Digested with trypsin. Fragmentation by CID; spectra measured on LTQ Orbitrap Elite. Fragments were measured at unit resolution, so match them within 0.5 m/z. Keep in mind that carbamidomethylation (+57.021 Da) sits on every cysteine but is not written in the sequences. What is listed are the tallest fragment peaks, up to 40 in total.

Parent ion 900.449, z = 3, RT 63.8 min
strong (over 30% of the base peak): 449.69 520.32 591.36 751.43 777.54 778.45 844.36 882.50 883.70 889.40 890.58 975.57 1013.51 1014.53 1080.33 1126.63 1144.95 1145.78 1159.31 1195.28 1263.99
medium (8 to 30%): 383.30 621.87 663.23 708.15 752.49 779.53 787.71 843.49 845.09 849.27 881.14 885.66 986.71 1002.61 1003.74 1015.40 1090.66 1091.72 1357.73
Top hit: LGLKEGRPFSGVTACLDFCAHAHR - 90%
Molecular formula: C117H183N37O33S2
Share of listed intensity explained: 44%
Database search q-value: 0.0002
Fragment annotation: 383.30: y3; 520.32: y4; 591.36: y5; 663.23: b13-18^2; 751.43: y6; 787.71: b15^2; 844.36: b16^2; 1013.51: y8; 1014.53: y8 13C; 1080.33: y19^2; 1090.66: b20^2; 1126.63: y9; 1144.95: y20^2; 1159.31: b21^2; 1357.73: y11